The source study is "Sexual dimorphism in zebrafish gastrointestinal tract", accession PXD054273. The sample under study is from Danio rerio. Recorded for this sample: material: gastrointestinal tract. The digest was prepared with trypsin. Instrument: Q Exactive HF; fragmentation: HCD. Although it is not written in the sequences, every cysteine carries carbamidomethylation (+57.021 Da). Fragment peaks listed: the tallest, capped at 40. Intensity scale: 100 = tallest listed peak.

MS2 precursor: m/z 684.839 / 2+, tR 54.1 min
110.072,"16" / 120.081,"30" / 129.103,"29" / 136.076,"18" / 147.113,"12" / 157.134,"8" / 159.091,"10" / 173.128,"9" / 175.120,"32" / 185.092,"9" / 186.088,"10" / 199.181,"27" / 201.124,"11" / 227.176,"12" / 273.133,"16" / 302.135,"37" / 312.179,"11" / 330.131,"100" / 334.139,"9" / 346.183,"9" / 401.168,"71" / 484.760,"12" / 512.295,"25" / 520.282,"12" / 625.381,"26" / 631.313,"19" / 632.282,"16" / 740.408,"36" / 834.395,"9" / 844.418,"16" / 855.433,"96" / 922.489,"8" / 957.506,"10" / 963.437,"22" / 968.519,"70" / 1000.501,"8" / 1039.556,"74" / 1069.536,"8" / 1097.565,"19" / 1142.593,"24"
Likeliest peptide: (+27.99)-SDVAIDDISLHR, likely, 80%; alternatively S(+27.99)DVAIDDISLHR, unlikely, 5%
The fragments leave the site open.
Protein match: MAM and LDL-receptor class A domain-containing protein 1 isoform X1 (wu:fb63a08, A0AC58HW96); Observed mass: 1367.663 Da
Fragment annotation (best match): 175.120 is y1+ +R; 312.179 is y2+ +H; 512.295 is y4+ +SL; 625.381 is y5+ +I; 740.408 is y6+ +D; 855.433 is y7+ +D; 968.519 is y8+ +I; 484.760 is y8++; 1039.556 is y9+ +A; 520.282 is y9++; 330.131 is b3+ +(+27.99)-SDV; 401.168 is b4+ +A; 302.135 is a3+; 173.128 is internal-IS-CO; 201.124 is internal-IS; 110.072 is H immonium